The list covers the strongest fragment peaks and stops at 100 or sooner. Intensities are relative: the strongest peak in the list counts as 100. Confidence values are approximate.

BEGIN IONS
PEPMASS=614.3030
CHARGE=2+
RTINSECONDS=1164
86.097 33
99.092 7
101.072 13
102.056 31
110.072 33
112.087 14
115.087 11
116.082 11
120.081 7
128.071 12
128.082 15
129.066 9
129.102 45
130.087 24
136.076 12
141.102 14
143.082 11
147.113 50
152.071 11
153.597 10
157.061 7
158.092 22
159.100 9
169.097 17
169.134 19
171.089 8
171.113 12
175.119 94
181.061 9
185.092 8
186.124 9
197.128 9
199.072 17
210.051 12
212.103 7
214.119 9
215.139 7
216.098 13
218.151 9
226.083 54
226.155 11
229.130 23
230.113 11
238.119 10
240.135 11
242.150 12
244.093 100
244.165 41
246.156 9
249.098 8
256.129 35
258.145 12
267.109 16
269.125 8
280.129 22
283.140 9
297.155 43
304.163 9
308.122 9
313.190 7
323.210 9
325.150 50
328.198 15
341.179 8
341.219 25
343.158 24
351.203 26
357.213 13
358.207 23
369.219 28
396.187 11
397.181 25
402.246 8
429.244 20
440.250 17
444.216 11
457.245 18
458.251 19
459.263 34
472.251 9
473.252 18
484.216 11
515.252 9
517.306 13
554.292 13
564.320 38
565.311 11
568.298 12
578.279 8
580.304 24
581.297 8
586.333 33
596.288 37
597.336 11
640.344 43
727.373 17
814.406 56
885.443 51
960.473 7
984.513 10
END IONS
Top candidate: ENVASSPNANPK
Match probability: 99%
Modifications: none; Formula: C50H82N16O20; Theoretical neutral mass: 1226.5891 Da; Precursor mass error: +1.9 ppm; Bond coverage: 9 of 11; Taxon: Caenorhabditis elegans
Assigned peaks:
147.113 y1
244.165 y2
358.207 y3
429.244 y4
640.344 y6
727.373 y7
814.406 y8
885.443 y9
984.513 y10
244.093 b2
343.158 b3
129.102 y1-H2O
130.087 y1-NH3
226.155 y2-H2O
341.179 y3-NH3
226.083 b2-H2O
325.150 b3-H2O
396.187 b4-H2O
102.056 a1
216.098 a2
240.135 internal VAS-H2O
258.145 internal VAS
283.140 internal PNA
397.181 internal PNAN

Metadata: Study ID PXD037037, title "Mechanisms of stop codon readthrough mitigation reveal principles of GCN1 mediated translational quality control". The study's record names Caenorhabditis elegans and Homo sapiens. The protein sample was treated with trypsin for digestion. Fragmentation by HCD; spectra measured on Q Exactive HF.